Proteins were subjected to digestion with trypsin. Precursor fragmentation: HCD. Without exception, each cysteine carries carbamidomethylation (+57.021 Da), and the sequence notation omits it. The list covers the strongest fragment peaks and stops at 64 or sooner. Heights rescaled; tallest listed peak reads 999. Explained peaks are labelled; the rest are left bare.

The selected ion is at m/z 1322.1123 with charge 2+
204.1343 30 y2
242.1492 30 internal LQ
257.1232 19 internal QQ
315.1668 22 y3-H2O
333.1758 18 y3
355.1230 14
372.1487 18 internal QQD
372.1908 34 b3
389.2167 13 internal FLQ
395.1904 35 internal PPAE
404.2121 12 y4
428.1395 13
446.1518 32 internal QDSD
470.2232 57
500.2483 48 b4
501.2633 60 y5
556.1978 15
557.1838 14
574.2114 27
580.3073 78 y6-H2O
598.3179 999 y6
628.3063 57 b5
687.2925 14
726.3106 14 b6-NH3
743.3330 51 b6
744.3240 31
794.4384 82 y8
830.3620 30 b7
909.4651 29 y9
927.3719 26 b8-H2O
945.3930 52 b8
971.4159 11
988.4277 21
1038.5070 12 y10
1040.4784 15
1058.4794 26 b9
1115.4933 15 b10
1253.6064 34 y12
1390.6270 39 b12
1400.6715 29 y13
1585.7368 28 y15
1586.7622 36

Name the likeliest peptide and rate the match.
[Gln->pyro-Glu]-QFLQQDSDLGQFSQEDPVPPAEGK
Posterior probability: 0.99

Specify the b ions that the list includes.
b3, b4, b5, b6, b7, b8, b9, b10 and b12.

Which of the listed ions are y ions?
y2, y3, y4, y5, y6, y8, y9, y10, y12, y13 and y15.